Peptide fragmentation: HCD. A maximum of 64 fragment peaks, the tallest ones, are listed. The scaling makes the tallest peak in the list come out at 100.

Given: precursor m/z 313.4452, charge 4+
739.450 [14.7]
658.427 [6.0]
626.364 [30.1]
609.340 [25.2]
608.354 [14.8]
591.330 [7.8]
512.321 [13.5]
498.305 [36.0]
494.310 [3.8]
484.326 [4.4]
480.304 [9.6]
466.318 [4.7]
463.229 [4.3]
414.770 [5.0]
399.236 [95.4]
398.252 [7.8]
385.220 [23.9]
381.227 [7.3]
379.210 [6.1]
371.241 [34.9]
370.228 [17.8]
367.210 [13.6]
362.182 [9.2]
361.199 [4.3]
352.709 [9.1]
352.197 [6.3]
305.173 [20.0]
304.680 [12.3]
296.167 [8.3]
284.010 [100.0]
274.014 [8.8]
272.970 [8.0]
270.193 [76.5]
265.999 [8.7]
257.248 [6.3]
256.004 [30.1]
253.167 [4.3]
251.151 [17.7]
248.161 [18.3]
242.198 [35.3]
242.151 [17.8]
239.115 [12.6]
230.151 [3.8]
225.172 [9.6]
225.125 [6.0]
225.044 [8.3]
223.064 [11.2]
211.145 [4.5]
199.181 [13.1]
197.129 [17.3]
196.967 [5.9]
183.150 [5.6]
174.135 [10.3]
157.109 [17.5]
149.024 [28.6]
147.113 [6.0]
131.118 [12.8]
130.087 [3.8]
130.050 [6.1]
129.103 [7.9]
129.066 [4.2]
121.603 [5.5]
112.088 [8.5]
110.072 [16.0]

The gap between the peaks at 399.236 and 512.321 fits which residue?
Taking the difference yields 113.085, in agreement with leucine or isoleucine (L/I), residue mass 113.084.

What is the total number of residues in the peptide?
Its length is 10 residues.

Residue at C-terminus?
It is lysine (K).

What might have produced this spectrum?
1. RLEILQIHTK, firm, 99%

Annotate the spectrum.
y1 at 147.113, y2 at 248.161, y3 at 385.220, y4 at 498.305, y5 at 626.364, y6 at 739.450, y6(2+) at 370.228, b2 at 270.193, b3 at 399.236, b4 at 512.321, y1-18 at 129.103, y1-17 at 130.087, y2-18 at 230.151, y3-18 at 367.210, y5-18 at 608.354, y5-17 at 609.340, y5-18(2+) at 304.680, y5-17(2+) at 305.173, b2-17 at 253.167, b3-18 at 381.227, b4-18 at 494.310, a2 at 242.198, a3 at 371.241, a4 at 484.326, int. HT at 239.115, int. LQ at 242.151, int. IH at 251.151, int. IHT at 352.197, int. QIH at 379.210, H immonium at 110.072, R-17 immonium at 112.088